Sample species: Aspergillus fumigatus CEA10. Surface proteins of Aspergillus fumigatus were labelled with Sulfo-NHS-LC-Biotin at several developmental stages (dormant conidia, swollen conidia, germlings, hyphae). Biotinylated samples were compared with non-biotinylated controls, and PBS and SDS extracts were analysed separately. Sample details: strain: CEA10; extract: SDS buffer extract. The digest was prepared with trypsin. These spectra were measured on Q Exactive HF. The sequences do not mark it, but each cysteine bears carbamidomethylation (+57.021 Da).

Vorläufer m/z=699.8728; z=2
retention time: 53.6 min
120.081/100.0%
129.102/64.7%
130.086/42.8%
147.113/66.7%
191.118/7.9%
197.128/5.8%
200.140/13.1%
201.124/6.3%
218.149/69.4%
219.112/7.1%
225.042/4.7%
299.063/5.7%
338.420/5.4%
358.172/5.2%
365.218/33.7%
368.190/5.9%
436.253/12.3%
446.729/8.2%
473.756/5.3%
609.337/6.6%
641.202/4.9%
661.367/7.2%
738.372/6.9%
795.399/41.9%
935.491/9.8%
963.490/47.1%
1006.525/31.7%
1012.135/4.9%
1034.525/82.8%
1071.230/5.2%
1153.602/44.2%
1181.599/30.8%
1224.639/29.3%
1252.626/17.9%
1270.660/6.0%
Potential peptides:
- [-17.0265]-QIIDREGPAAFAK	99%
Mods: cyclisation to pyroglutamate on the N-terminus
Elemental formula: C63H99N17O19
Theoretical neutral mass: 1397.7303 Da
Precursor mass error: +0.5 ppm
Organism: Aspergillus fumigatus
Marked peaks:
120.081/100.0% [imm(F)]
129.102/64.7% [y1-H2O]
130.086/42.8% [y1-NH3]
147.113/66.7% [y1]
191.118/7.9% [int AF-CO]
197.128/5.8% [a2]
200.140/13.1% [y2-H2O]
201.124/6.3% [y2-NH3]
218.149/69.4% [y2]
219.112/7.1% [int AF]
225.042/4.7% [n/a]
299.063/5.7% [n/a]
338.420/5.4% [n/a]
358.172/5.2% [n/a]
365.218/33.7% [y3]
368.190/5.9% [n/a]
436.253/12.3% [y4]
446.729/8.2% [b8++]
473.756/5.3% [y9++]
609.337/6.6% [b5]
641.202/4.9% [n/a]
661.367/7.2% [y7]
738.372/6.9% [b6]
795.399/41.9% [b7]
935.491/9.8% [a9]
963.490/47.1% [b9]
1006.525/31.7% [a10]
1012.135/4.9% [n/a]
1034.525/82.8% [b10]
1071.230/5.2% [n/a]
1153.602/44.2% [a11]
1181.599/30.8% [b11]
1224.639/29.3% [a12]
1252.626/17.9% [b12]
1270.660/6.0% [y12-NH3]